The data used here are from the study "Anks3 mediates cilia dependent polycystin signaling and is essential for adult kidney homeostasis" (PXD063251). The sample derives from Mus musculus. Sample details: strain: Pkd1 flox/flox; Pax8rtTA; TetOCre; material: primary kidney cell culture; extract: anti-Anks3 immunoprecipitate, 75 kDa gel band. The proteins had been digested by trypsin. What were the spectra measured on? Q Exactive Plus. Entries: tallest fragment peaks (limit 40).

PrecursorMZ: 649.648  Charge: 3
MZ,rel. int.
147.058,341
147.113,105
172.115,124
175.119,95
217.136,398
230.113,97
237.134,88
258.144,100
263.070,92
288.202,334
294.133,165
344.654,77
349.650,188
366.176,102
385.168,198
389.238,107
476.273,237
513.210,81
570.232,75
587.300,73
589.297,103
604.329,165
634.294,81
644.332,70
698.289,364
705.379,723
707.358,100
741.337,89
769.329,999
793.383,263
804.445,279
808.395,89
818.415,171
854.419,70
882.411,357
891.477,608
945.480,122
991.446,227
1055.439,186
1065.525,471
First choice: VHEM(ox)GQALC(pam)SVTQSLEK
Match probability: 90%
Elemental formula: C80H135N23O29S2
Calculated mass: 1945.9237 Da
Backbone bonds with an ion: 14 of 16
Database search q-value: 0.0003
Neutral mass: 1945.922 Da
Order taken from the database: V1-H2, L15-E16
Peak assignments:
y1: 147.113
internal-TQ: 230.113
b2: 237.134
y2-H2O: 258.144
b6^2: 349.650
b3: 366.176
b7^2: 385.168
y3: 389.238
y4: 476.273
b4: 513.210
b5: 570.232
y5-NH3: 587.300
y5: 604.329
b6-CH4SO: 634.294
b6: 698.289
y6: 705.379
a7: 741.337
b7: 769.329
y7: 804.445
b8-CH4SO: 818.415
a8: 854.419
b8: 882.411
y8: 891.477
y9: 1065.525